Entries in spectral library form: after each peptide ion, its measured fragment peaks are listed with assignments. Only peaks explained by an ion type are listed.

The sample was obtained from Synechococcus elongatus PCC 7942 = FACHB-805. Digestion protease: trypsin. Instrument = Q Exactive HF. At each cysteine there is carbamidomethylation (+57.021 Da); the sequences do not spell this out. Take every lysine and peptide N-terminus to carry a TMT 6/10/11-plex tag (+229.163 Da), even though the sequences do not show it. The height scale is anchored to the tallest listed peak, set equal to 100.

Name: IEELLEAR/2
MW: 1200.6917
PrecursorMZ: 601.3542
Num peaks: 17
112.087 5 immonium R-17
158.093 11 y1-17
175.119 31 y1
229.130 8 y2-17
230.170 100 intact tag
246.156 31 y2
315.259 31 a1
343.254 55 b1
372.177 3 internal-EEL
472.296 6 b2
573.344 4 a3
686.428 3 a4
714.424 18 b4
730.410 4 y6
827.508 9 b5
859.453 5 y7
956.551 7 b6
Reliability: 99%

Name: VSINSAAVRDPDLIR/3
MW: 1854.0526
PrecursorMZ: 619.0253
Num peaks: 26
112.087 13 immonium R-17
157.109 5 y1-18
158.093 16 y1-17
173.129 6 internal-SI-28
175.119 100 y1
201.124 5 internal-SI
213.087 7 internal-DP
230.170 67 intact tag
271.176 7 y2-17
288.204 5 y2
301.244 10 a1
326.171 7 internal-PDL
329.239 11 b1
401.287 45 y3
416.271 11 b2
529.356 9 b3
564.340 6 b9^2
613.367 67 y5
621.854 24 b10^2
643.398 11 b4
712.421 5 b5-18
727.894 52 b12^2
730.431 9 b5
784.437 8 b13^2
801.469 7 b6
872.504 8 b7
Reliability: 99%